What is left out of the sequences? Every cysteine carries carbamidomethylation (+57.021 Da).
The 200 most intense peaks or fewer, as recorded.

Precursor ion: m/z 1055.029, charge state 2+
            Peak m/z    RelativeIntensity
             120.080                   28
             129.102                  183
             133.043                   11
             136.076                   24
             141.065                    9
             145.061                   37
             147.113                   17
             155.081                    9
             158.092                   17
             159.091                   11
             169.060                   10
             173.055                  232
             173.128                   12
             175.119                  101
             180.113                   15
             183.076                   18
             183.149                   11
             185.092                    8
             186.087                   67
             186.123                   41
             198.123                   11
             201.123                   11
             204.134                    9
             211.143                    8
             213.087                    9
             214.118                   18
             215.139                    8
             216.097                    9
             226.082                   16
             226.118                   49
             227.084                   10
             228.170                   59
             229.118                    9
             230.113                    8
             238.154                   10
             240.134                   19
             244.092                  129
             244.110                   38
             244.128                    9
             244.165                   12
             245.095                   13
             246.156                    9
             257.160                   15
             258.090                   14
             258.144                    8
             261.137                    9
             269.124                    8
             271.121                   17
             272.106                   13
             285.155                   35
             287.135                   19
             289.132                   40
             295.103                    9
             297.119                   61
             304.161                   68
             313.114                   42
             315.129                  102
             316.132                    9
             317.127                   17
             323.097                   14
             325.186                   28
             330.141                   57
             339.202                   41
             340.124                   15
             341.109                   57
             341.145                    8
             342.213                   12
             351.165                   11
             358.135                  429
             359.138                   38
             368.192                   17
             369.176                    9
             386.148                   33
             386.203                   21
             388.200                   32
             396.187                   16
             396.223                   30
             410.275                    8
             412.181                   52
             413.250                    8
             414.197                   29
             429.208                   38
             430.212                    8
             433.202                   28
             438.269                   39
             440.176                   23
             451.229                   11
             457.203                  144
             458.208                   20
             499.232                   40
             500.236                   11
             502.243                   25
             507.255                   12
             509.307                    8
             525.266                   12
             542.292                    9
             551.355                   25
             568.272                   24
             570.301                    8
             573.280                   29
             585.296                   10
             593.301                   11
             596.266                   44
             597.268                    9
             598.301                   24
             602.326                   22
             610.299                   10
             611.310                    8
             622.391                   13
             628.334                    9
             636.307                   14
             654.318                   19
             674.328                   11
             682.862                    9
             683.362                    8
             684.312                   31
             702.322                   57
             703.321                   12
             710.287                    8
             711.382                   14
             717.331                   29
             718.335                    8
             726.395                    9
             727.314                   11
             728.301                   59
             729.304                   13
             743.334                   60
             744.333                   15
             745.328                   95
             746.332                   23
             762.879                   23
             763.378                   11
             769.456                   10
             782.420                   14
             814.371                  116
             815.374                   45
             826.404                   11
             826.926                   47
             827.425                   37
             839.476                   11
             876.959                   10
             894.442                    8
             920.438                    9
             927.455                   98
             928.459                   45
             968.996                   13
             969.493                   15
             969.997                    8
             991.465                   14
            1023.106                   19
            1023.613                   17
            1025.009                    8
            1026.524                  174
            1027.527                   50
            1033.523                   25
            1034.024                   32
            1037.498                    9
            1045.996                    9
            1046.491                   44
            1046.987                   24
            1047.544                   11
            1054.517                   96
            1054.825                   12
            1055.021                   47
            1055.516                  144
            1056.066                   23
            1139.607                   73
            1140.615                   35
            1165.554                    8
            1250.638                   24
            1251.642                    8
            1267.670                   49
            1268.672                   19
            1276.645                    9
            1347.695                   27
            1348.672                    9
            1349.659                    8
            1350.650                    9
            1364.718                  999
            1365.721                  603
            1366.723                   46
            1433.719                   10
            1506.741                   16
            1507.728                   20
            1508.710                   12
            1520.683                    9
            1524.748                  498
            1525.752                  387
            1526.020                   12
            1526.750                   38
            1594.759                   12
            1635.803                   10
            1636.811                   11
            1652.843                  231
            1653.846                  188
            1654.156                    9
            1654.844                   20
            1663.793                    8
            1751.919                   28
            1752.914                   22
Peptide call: [+43.0058]-EANVKCPQIVIAFYEER
Conf.: confident, 99%
Could also be: none
Modified residues: carbamylation on the N-terminus
Theoretical neutral mass: 2108.0361 Da
Share of listed intensity explained: 77%
Neutral mass: 2108.043 Da
Order taken from the database: none
Identified fragments:
120.080,immonium F
133.043,immonium C(cam)
136.076,immonium Y
145.061,a1
158.092,y1-NH3
173.055,b1
175.119,y1
186.087,int AN
186.123,int NV-CO
198.123,int PQ-CO
214.118,int NV
216.097,a2
226.082,b2-H2O
226.118,int PQ
228.170,int VK
244.092,b2
258.090,int CP
261.137,int KC-CO
285.155,int ANV
287.135,y2-NH3
289.132,int KC
304.161,y2
330.141,a3
339.202,int PQI
340.124,b3-H2O
341.109,b3-NH3
342.213,int NVK
358.135,b3
359.138,b3 M+1
386.148,int CPQ
388.200,int VKC
413.250,int ANVK
429.208,a4
430.212,a4 M+1
433.202,y3
438.269,int PQIV
440.176,b4-NH3
457.203,b4
458.208,b4 M+1
499.232,int CPQI
500.236,int CPQI M+1
502.243,int NVKC
551.355,int PQIVI
568.272,b5-NH3
585.296,b5
596.266,y4
597.268,y4 M+1
622.391,int PQIVIA
682.862,y11++
683.362,y11++ M+1
717.331,a6
718.335,a6 M+1
727.314,b6-H2O
728.301,b6-NH3
729.304,b6-NH3 M+1
743.334,y5
744.333,y5 M+1
745.328,b6
746.332,b6 M+1
762.879,y12++
763.378,y12++ M+1
814.371,y6
815.374,y6 M+1
826.926,y13++
827.425,y13++ M+1
894.442,b15-H2O++
927.455,y7
928.459,y7 M+1
968.996,y16++
969.493,y16++ M+1
969.997,y16++ M+2
1026.524,y8
1027.527,y8 M+1
1055.021,p++
1139.607,y9
1140.615,y9 M+1
1250.638,y10-NH3
1251.642,y10-NH3 M+1
1267.670,y10
1268.672,y10 M+1
1347.695,y11-NH3
1364.718,y11
1365.721,y11 M+1
1366.723,y11 M+2
1506.741,y12-H2O
1507.728,y12-NH3
1524.748,y12
1525.752,y12 M+1
1526.750,y12 M+2
1635.803,y13-NH3
1636.811,y13-NH3 M+1
1652.843,y13
1653.846,y13 M+1
1654.844,y13 M+2
1751.919,y14
1752.914,y14 M+1

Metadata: Sample: Homo sapiens. Experimental condition: clinical group: histologically normal; time: fetal; material: testis; extract: basic reversed-phase peptide fractionation; method: basic reversed-phase fractionation, LTQ Orbitrap Elite; fraction: 09. Proteins were digested with trypsin. Fragmentation mode: HCD.